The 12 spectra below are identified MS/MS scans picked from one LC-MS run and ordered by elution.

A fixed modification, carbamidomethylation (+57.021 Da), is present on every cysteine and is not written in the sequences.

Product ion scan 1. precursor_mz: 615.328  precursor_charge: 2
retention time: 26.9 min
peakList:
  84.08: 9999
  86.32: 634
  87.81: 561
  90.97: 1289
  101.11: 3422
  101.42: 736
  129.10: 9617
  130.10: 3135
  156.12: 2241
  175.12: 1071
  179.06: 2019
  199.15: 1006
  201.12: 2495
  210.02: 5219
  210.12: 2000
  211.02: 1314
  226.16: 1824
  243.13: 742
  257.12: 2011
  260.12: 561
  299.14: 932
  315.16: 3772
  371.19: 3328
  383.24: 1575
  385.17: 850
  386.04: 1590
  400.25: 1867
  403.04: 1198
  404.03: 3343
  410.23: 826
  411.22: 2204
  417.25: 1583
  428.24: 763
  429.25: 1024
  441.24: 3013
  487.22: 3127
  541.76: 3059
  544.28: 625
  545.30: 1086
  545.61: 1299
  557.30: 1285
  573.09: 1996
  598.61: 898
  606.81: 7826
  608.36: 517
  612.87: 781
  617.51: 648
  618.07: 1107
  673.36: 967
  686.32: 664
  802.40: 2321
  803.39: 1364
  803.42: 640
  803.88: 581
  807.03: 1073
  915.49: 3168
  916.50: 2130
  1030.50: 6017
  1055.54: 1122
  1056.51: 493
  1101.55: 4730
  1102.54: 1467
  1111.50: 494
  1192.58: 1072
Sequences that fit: {"KADIEQQIER": "99%"}
Matched intensity: 38%
Source protein: A-type ATP synthase subunit E (atpE, I3R1C8)
Fragment matches:
84.08 → Imm-K-NH3
606.81 → p-NH3 2+
1030.50 → y8
1101.55 → y9
101.11 → a1
371.19 → int IEQ
915.49 → y7
802.40 → y6
411.22 → b4-NH3
417.25 → y3
557.30 → b5
1055.54 → b9
545.30 → y4
175.12 → y1
673.36 → y5

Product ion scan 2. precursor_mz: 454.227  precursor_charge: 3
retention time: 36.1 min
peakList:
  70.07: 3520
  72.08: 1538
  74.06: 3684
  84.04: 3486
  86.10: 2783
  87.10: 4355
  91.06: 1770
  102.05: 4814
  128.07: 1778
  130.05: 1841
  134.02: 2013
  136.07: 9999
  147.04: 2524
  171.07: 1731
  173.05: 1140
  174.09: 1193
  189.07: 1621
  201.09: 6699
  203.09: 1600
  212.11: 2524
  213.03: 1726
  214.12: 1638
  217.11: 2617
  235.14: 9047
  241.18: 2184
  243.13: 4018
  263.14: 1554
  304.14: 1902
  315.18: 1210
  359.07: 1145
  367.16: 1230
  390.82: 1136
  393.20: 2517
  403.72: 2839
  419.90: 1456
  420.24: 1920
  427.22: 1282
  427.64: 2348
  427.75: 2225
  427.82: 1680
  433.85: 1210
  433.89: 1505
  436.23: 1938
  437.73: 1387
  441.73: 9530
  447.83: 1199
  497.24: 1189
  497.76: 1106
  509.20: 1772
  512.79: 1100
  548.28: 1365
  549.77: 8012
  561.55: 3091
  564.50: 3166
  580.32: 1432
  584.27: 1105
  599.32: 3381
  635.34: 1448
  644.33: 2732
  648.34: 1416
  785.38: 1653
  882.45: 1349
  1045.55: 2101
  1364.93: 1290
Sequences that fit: {"YVSEPHAEIGMK": "90%"}
Matched intensity: 41%
Source protein: Halocyanin (hcpA, I3RAN0)
Fragment matches:
136.07 → Imm-Y
441.73 → y8 2+
235.14 → a2
549.77 → y10 2+
102.05 → Imm-E
74.06 → y1 2+
70.07 → Imm-P
84.04 → Imm-E-H2O
86.10 → Imm-L/I
393.20 → y7 2+
263.14 → b2
72.08 → Imm-V
648.34 → y6
548.28 → int PHAEI
882.45 → y8
497.24 → y9-H2O 2+

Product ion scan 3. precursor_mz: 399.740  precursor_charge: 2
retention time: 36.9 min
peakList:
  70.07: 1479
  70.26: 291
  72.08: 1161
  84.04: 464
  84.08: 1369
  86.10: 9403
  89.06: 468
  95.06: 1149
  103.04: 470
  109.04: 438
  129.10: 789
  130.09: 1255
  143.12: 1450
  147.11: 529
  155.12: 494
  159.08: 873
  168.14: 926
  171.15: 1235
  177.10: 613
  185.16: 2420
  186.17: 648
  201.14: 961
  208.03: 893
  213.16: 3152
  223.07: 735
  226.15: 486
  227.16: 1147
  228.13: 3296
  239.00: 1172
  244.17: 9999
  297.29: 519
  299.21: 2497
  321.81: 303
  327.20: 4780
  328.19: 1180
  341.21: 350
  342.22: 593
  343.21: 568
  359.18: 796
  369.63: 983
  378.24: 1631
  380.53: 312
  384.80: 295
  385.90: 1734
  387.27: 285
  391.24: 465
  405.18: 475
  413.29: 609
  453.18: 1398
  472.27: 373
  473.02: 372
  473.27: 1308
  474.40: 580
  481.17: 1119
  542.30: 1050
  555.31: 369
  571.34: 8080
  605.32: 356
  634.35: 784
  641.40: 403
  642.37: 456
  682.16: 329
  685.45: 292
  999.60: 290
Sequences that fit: {"GGIVIDPK": "90%"}
Matched intensity: 62%
Source protein: Glutamate dehydrogenase (gdhA1, I3R4R5)
Fragment matches:
244.17 → y2
86.10 → Imm-L/I
571.34 → y5
327.20 → b4
228.13 → b3
213.16 → int IV
299.21 → a4
185.16 → int IV-CO
70.07 → Imm-P
84.08 → Imm-K-NH3
130.09 → y1-NH3
328.19 → int VID
72.08 → Imm-V
634.35 → b7-H2O
186.17 → int IV-CO M+1
226.15 → y2-H2O
472.27 → y4
555.31 → b6

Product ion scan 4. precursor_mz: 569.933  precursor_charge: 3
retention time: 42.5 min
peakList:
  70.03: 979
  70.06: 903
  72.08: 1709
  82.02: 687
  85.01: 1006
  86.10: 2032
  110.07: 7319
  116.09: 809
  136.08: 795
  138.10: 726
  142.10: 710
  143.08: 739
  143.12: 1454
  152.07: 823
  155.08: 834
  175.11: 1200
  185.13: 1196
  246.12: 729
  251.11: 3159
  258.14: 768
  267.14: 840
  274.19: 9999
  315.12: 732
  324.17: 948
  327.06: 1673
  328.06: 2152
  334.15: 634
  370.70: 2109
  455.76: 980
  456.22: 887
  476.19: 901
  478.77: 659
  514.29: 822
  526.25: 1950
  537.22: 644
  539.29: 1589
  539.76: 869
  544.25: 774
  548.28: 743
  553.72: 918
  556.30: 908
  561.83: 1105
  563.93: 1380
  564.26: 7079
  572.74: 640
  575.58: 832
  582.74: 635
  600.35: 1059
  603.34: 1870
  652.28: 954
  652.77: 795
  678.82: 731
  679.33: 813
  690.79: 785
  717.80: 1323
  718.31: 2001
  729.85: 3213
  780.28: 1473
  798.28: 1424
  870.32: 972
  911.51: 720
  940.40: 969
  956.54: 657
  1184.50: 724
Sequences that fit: {"(+42.01)-AHTDSEDAVHTLDVR": "90%"}
Matched intensity: 52%
Source protein: DUF2249 domain-containing protein (HFX_5094, I3R9M0)
Fragment matches:
274.19 → y2
110.07 → Imm-H
564.26 → p-NH3 3+
251.11 → b2
370.70 → y6 2+
86.10 → Imm-L/I
718.31 → b13 2+ M+1
603.34 → y5
72.08 → Imm-V
780.28 → b7-H2O
798.28 → b7
563.93 → p-H2O 3+
717.80 → b13 2+
175.11 → y1
455.76 → y8 2+
324.17 → a3
679.33 → y12 2+ M+1
678.82 → y12 2+
334.15 → b3-H2O

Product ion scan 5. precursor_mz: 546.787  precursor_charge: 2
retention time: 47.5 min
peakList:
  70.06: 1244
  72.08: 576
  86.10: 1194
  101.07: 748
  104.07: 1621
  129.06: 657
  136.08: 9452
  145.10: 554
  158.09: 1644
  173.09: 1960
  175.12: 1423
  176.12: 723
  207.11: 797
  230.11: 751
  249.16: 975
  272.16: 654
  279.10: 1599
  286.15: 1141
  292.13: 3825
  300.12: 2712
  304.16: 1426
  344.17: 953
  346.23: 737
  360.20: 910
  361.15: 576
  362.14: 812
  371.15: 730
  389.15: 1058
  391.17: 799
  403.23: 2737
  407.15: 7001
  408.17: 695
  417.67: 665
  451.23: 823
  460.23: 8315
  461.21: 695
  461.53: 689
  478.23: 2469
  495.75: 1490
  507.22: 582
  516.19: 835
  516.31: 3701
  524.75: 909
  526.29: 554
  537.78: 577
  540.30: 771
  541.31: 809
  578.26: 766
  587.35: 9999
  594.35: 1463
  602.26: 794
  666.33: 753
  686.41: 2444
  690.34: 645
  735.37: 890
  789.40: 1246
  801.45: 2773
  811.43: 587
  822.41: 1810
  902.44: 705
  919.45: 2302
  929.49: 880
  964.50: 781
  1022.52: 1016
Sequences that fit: {"AGYDVAIVER": "99%"}
Matched intensity: 52%
Source protein: Electron transfer flavoprotein (fixC, I3R4M1)
Fragment matches:
587.35 → y5
136.08 → Imm-Y
407.15 → b4
292.13 → b3
516.31 → y4
801.45 → y7
403.23 → y3
686.41 → y6
158.09 → y1-NH3
304.16 → y2
175.12 → y1
789.40 → b8
86.10 → Imm-L/I
286.15 → y2-H2O
389.15 → b4-H2O
964.50 → y8
101.07 → a2
129.06 → b2
690.34 → b7
537.78 → p-H2O 2+
72.08 → Imm-V

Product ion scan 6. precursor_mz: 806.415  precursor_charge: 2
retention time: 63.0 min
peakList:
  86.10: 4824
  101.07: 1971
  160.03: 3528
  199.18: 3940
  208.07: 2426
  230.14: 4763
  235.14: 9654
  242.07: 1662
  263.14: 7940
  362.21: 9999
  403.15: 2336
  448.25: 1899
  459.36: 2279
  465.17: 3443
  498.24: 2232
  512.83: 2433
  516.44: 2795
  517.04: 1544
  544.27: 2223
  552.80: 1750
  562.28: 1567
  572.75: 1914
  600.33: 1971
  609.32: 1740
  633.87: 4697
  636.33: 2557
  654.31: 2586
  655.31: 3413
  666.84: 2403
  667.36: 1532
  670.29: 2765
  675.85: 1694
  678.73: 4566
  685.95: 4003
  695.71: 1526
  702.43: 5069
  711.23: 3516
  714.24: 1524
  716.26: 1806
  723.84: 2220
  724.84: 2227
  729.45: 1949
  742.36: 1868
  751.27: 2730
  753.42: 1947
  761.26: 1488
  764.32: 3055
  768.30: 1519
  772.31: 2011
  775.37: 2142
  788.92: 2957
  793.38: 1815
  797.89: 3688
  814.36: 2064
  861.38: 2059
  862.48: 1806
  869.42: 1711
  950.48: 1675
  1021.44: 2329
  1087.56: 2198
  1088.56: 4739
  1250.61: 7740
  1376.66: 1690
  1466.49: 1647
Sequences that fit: {"YVVYENDTPILSAK": "90%"}
Matched intensity: 29%
Source protein: Uncharacterized protein (HFX_1950, I3R5Y6)
Fragment matches:
362.21 → b3
235.14 → a2
263.14 → b2
1250.61 → y11
86.10 → Imm-L/I
797.89 → p-NH3 2+
654.31 → b5
666.84 → y12-NH3 2+
1087.56 → y10
729.45 → y7
1376.66 → b12-H2O

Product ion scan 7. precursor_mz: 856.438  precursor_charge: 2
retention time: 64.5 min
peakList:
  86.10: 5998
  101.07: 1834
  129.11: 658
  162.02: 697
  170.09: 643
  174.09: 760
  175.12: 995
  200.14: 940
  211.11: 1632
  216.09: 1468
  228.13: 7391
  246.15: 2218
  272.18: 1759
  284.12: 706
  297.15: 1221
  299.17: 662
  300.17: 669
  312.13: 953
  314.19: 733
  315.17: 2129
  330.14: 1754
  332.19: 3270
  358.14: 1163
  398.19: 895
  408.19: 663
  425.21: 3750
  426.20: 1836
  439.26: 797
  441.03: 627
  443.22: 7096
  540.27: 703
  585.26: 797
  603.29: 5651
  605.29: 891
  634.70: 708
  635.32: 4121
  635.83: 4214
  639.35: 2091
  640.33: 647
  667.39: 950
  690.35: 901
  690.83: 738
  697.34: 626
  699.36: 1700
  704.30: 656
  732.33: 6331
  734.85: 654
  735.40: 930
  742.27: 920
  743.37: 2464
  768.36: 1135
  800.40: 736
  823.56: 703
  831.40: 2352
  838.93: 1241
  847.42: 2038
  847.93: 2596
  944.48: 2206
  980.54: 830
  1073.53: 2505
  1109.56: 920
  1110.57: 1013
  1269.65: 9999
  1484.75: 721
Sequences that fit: {"INSQPVELVEPEMAR": "99%"}
Matched intensity: 70%
Source protein: Small ribosomal subunit protein uS9 (rps9P, I3R8A3)
Fragment matches:
1269.65 → y11
228.13 → b2
443.22 → b4
732.33 → y6
86.10 → Imm-L/I
603.29 → y5
635.83 → y11 2+ M+1
635.32 → y11 2+
425.21 → b4-H2O
847.93 → p-NH3 2+
1073.53 → y9
831.40 → y7
944.48 → y8
315.17 → b3
639.35 → b6
426.20 → b4-NH3
101.07 → Imm-Q
330.14 → int NSQ
699.36 → y12 2+
211.11 → b2-NH3
297.15 → b3-H2O
175.12 → y1
312.13 → int NSQ-H2O
200.14 → a2
690.35 → y12-H2O 2+
980.54 → b9
1484.75 → y13
540.27 → b5
129.11 → Imm-R

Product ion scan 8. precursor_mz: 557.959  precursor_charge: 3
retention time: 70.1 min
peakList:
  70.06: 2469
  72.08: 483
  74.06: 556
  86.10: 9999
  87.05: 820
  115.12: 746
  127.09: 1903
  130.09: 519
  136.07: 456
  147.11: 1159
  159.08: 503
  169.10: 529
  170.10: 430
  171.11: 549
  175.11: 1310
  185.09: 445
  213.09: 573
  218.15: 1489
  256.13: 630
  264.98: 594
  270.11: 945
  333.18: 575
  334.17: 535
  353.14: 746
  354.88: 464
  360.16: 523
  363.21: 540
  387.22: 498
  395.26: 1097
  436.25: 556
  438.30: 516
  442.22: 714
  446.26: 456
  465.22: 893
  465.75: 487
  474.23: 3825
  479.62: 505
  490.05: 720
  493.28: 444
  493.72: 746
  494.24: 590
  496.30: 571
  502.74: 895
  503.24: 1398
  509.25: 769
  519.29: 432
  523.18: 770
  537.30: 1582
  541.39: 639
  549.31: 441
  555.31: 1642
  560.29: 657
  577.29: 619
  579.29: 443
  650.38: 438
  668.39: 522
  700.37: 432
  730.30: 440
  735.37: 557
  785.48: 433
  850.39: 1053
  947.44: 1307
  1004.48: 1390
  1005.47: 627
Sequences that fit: {"TTAPALIGPDGTMLDAK": "99%"}
Matched intensity: 64%
Source protein: Dimethyl sulfoxide reductase (dmsA, I3R6N6)
Fragment matches:
86.10 → Imm-L/I
474.23 → y9 2+
70.06 → Imm-P
555.31 → b6
537.30 → b6-H2O
218.15 → y2
1004.48 → y10
175.11 → a2
947.44 → y9
147.11 → y1
850.39 → y8
270.11 → int GPD
502.74 → y10 2+
465.22 → y9-H2O 2+
493.72 → y10-H2O 2+
442.22 → b5
256.13 → b3-H2O
577.29 → y5
333.18 → y3
735.37 → y7
74.06 → y1 2+
171.11 → int IG
169.10 → int AP
360.16 → int MLD
668.39 → b7
130.09 → y1-NH3
159.08 → int GT
446.26 → y4
185.09 → b2-H2O
650.38 → b7-H2O

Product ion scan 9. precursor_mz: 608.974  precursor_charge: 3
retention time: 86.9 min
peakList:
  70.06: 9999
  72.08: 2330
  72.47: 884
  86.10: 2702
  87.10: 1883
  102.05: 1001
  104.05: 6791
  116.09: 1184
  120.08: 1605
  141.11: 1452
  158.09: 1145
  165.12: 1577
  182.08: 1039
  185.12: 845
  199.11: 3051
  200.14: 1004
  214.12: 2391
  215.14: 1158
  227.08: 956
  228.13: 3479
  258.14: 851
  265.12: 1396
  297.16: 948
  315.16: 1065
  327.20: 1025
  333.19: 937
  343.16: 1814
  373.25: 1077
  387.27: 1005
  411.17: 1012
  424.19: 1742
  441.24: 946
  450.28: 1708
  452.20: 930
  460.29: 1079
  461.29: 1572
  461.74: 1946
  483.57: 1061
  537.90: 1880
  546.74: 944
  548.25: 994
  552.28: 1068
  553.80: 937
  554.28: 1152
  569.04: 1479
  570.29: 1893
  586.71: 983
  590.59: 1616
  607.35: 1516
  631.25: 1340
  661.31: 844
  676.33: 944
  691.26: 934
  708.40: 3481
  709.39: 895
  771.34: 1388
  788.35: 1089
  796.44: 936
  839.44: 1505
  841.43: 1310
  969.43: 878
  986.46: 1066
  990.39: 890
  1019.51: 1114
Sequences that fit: {"ENVNLMSPTMTFSVVR": "99%"}
Matched intensity: 50%
Fragment matches:
70.06 → Imm-P
104.05 → Imm-M
708.40 → y6
228.13 → int NL
199.11 → int PT
86.10 → Imm-L/I
72.08 → Imm-V
461.74 → y8-H2O 2+
570.29 → b5
343.16 → b3
120.08 → Imm-F
607.35 → y5
839.44 → y7
158.09 → y1-NH3
460.29 → y4
373.25 → y3
552.28 → b5-H2O
986.46 → b9
200.14 → int NL-CO
676.33 → y12-NH3 2+
969.43 → b9-NH3

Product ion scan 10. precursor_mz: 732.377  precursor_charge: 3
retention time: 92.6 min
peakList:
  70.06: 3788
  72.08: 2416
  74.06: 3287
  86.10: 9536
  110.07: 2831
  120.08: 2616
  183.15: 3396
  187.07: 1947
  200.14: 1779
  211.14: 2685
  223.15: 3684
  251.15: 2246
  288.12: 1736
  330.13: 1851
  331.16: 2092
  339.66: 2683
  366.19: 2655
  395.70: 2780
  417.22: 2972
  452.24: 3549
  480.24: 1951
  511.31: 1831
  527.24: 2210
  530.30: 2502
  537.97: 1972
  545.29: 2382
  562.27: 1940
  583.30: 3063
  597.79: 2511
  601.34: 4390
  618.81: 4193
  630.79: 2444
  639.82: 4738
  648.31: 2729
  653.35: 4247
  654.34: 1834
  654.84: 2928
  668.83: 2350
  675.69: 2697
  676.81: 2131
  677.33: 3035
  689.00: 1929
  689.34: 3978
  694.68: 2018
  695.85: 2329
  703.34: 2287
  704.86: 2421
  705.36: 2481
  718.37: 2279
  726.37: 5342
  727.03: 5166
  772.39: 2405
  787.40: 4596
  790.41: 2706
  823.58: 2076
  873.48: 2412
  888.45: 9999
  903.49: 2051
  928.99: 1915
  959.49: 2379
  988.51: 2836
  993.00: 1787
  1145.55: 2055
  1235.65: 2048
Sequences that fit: {"LPEEAIHLFDAATGEALQNR": "99%"}
Matched intensity: 59%
Source protein: ABC-type D-xylose/L-arabinose transporter (ugpC3, I3R8K3)
Fragment matches:
888.45 → y8
86.10 → Imm-L/I
726.37 → p-H2O 3+
787.40 → y7
601.34 → y5
653.35 → b6
618.81 → b11 2+
70.06 → Imm-P
183.15 → a2
74.06 → Imm-T
583.30 → b10 2+
677.33 → int PEEAIH
417.22 → y3
654.84 → b12 2+ M+1
110.07 → Imm-H
395.70 → b7 2+
790.41 → b7
211.14 → b2
120.08 → Imm-F
530.30 → y4
705.36 → b13 2+ M+1
704.86 → b13 2+
772.39 → b7-H2O
959.49 → y9
695.85 → b13-H2O 2+
703.34 → y13 2+
251.15 → int IH
1145.55 → y11
903.49 → b8
694.68 → y19 3+
330.13 → int EEA
654.34 → b12 2+
993.00 → y18 2+
288.12 → int TGE

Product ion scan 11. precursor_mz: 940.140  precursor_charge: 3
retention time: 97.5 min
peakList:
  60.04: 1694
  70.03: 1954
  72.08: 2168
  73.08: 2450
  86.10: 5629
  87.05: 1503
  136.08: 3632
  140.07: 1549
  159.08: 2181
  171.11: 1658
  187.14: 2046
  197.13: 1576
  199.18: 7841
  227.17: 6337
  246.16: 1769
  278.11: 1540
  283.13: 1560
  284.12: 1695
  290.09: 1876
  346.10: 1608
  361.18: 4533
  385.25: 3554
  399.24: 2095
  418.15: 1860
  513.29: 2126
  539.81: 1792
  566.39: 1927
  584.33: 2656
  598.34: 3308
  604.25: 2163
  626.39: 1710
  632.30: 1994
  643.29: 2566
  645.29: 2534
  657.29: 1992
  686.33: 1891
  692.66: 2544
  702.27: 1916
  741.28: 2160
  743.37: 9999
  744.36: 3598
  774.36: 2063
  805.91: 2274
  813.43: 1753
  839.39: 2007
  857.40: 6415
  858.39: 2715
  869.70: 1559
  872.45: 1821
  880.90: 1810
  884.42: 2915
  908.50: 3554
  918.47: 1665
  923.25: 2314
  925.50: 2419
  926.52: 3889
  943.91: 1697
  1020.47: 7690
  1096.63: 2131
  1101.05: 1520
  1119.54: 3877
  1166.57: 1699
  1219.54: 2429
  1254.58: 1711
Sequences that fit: {"LIEDLGATIVAVSDSSGAVYNPDGIDAR": "90%"}
Matched intensity: 47%
Source protein: Glutamate dehydrogenase (gdhA1, I3R4R5)
Fragment matches:
743.37 → y7
199.18 → a2
1020.47 → y9
857.40 → y8
227.17 → b2
86.10 → Imm-L/I
361.18 → y3
926.52 → b9
1119.54 → y10
136.08 → Imm-Y
908.50 → b9-H2O
584.33 → b5
72.08 → Imm-V
1096.63 → b11
839.39 → y8-H2O
246.16 → y2
813.43 → b8
60.04 → Imm-S
171.11 → int LG
278.11 → int YN

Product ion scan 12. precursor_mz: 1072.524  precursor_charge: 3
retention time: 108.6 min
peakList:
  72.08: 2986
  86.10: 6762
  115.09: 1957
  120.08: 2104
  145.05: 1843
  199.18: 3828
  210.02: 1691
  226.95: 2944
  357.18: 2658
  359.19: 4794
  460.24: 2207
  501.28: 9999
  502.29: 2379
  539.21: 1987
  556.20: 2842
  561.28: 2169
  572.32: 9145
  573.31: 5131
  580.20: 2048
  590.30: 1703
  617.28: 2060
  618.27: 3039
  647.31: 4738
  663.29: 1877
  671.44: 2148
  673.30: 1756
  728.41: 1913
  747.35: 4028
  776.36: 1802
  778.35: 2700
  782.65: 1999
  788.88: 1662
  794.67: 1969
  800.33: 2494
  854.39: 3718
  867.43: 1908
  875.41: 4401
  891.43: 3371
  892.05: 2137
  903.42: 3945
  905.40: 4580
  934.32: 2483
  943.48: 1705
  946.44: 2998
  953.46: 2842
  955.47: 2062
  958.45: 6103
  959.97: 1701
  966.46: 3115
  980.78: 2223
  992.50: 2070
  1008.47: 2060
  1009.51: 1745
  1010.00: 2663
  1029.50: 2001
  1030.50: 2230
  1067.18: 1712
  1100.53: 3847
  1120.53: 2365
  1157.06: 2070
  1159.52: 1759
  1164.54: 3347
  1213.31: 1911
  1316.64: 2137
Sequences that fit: {"EEQGSFQVGYLAGLLTTQEFAAGAGETTPDK": "90%"}
Matched intensity: 22%
Source protein: ABC transporter (HFX_1477, I3R4M5)
Fragment matches:
86.10 → Imm-L/I
359.19 → y3
905.40 → b8
875.41 → y9
747.35 → y7
1164.54 → y12
946.44 → y10
72.08 → Imm-V
460.24 → y4
120.08 → Imm-F
1029.50 → y30 3+
673.30 → y6-NH3

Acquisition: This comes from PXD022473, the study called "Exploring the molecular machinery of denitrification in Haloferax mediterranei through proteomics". This sample is of Haloferax mediterranei ATCC 33500 origin. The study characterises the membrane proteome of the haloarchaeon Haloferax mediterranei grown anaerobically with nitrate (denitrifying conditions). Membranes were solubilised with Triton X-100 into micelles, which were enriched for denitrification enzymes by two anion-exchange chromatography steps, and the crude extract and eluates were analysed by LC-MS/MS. Sample details: strain: R-4 (ATCC 33500); material: membrane fraction (detergent micelles); genotype: wild type; treatment: anaerobic with 50 mM nitrate (denitrifying); time: 6 days anaerobic incubation; medium: 20% salt water with 0.5% yeast extract; extract: Triton X-100 solubilised membrane proteins; method: reversed-phase peptide LC, positive ESI QTOF, Auto MS/MS. Cleaved with trypsin. Precursor fragmentation: CID.